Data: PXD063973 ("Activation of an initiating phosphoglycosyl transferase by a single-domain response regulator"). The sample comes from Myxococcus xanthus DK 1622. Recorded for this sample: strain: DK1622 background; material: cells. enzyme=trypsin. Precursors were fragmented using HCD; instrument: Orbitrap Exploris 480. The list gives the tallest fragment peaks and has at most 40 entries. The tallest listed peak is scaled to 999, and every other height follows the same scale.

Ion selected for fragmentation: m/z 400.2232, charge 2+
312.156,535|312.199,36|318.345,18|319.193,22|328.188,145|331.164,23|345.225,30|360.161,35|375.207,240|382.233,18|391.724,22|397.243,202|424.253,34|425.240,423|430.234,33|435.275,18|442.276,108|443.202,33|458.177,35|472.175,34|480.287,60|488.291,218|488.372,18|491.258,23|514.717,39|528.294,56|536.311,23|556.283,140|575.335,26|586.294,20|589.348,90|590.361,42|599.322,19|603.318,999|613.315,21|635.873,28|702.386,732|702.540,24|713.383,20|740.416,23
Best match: PVDIMPK
Assignment confidence: 99%
Error: +1.1 ppm
Share of listed intensity explained: 79%
Cleavages seen: 5 of 6
From protein: DNA topoisomerase (ATP-hydrolyzing) (MXAN_2483, Q1D9H0)
Protein's organism: Myxococcus xanthus
Termini: one end was not made by the enzyme
Residues the ladder does not order: P6-K7
Marked peaks: 603.318 is y5+ | 702.386 is y6+ | 312.156 is b3+ | 425.240 is b4+ | 375.207 is y3+ | 488.291 is y4+ | 397.243 is a4+ | 328.188 is internal VDI | 556.283 is b5+ | 360.161 is internal DIM | 586.294 is y5-NH3+